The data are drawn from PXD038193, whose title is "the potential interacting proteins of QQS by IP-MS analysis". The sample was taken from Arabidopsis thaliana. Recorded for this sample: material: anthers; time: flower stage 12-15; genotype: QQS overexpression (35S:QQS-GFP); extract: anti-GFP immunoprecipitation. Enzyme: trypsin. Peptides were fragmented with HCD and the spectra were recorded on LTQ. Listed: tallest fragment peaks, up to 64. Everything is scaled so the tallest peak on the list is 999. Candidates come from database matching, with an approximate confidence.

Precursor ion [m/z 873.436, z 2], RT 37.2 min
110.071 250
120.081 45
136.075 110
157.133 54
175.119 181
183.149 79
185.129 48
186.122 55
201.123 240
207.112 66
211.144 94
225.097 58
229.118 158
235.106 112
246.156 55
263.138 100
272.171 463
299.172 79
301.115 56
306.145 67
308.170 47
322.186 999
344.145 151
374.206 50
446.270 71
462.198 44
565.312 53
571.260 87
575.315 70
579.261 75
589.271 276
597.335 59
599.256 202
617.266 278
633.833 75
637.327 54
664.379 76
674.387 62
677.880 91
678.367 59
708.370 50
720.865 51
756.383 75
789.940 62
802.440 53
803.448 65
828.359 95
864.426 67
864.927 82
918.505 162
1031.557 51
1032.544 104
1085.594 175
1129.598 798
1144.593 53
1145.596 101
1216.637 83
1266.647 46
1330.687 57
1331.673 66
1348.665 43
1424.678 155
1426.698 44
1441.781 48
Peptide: AYASSHPNPIASIDFR, confident
Chemical formula: C78H116N22O24; Explained intensity: 67%; Bond coverage: 10 of 15; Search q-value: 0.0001; From protein: Subtilisin-like protease SBT1.6 (SBT1.6, O49607); Location: 455-470; Neutral mass: 1744.857 Da; Residues the ladder does not order: A1-Y2, P9-I10, S12-D14
Matched peaks:
- y(2), 322.186
- y(10), 1129.598
- b(6), 617.266
- a(6), 589.271
- H immonium, 110.071
- int. SI, 201.123
- b(6)-H2O, 599.256
- y(1), 175.119
- y(8), 918.505
- int. ID, 229.118
- b(14), 1424.678
- b(2), 235.106
- Y immonium, 136.075
- y(9), 1032.544
- b(8), 828.359
- int. PI, 211.144
- precursor-NH3++, 864.927
- int. PI-CO, 183.149
- y(11)++, 633.833
- y(14)++, 756.383
- precursor-H2O++, 864.426
- b(3), 306.145
- a(2), 207.112
- y(7)-H2O, 803.448
- int. SH, 225.097
- y(5), 637.327
- int. IA-CO, 157.133
- y(13)++, 720.865
- y(6), 708.370
- int. IA, 185.129
- y(11), 1266.647
- F immonium, 120.081
- b(5)-H2O, 462.198